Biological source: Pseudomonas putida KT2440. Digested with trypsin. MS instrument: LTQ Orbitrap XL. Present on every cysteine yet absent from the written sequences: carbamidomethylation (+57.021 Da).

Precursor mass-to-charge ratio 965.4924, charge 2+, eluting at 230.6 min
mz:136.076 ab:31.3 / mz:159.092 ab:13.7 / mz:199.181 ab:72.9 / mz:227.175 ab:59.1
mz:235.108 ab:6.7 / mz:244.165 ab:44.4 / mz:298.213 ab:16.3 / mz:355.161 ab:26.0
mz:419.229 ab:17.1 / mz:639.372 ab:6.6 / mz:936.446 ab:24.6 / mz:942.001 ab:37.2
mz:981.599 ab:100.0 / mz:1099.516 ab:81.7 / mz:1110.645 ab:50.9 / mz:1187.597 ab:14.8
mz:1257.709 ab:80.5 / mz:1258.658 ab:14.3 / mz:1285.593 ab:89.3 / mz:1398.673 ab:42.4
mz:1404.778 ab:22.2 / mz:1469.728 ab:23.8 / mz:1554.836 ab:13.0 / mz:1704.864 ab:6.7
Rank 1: LLAYALWYNENLSFGR
ID confidence: 90%
Modifications: none; Formula: C92H132N22O24; Calculated mass: 1928.9785 Da; Mass error: -4.3 ppm; Share of listed intensity explained: 53%; Source protein: YaeQ family protein (PP_1476, Q88MU2); Taxon: Pseudomonas putida; Observed mass: 1928.970 Da
What each peak is: 1285.593 = y10+; 1099.516 = y9+; 199.181 = a2+; 227.175 = b2+; 1398.673 = y11+; 136.076 = imm Y; 936.446 = y8+; 1469.728 = y12+; 419.229 = internal-LAYA; 298.213 = b3+; 159.092 = imm W; 235.108 = internal-AY